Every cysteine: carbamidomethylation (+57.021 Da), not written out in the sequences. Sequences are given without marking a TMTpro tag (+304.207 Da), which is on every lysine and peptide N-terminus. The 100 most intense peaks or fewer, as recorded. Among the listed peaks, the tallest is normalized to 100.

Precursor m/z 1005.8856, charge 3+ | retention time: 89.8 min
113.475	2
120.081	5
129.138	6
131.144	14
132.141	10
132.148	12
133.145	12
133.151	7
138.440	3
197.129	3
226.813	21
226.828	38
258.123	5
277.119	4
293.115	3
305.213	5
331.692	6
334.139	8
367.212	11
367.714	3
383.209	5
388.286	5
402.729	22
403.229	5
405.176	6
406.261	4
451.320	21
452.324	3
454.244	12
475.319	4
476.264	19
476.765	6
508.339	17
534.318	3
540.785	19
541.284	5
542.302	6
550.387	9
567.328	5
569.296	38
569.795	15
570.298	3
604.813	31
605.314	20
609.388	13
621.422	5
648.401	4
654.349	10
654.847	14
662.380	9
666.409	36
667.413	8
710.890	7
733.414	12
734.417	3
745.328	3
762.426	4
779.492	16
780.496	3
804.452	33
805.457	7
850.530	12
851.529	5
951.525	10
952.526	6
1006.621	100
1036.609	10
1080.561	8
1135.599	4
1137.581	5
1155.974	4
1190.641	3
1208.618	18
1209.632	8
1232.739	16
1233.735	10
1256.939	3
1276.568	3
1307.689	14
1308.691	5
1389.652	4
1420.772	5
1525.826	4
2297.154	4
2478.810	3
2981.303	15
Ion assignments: 451.320: y1+; 508.339: y2+; 609.388: y3+; 666.409: y4+; 779.492: y5+; 850.530: y6+; 1036.609: y7+; 1232.739: y9+; 406.261: b1+; 534.318: b2+; 662.380: b4+; 733.414: b5+; 804.452: b6+; 951.525: b7+; 1080.561: b8+; 1137.581: b9+; 1208.618: b10+; 1307.689: b11+; 1420.772: b12+; 648.401: y4-H2O+; 197.129: internal-PV; 258.123: internal-WA; 277.119: internal-FE; 293.115: internal-YE; 334.139: internal-FEG; 383.209: internal-PVW; 405.176: internal-AFEG; 454.244: internal-PVWA; 567.328: internal-PVWAI; 120.081: imm F; 305.213: whole tag; 129.138: reporter ion; 131.144: reporter ion; 132.141: reporter ion; 132.148: reporter ion; 133.145: reporter ion; 133.151: reporter ion; 452.324: y1+ iso1; 667.413: y4+ iso1; 734.417: b5+ iso1; 780.496: y5+ iso1; 805.457: b6+ iso1; 851.529: y6+ iso1; 952.526: b7+ iso1; 1233.735: y9+ iso1; 1308.691: b11+ iso1
Proposed sequence: TQGAAAFEGAVIAYEPVWAIGTGK
Confidence: 99%
Lower-ranked matches: none
Formula: C127[13C]14H217N29[15N]4O39
Calculated mass: 3014.6363 Da
Mass error: -0.4 ppm
Share of listed intensity explained: 47%
Cleavages seen: 19 of 23
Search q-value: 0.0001
Observed mass: 3014.635 Da

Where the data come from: Digestion was done with trypsin. Note that the instrument was Orbitrap Fusion Lumos.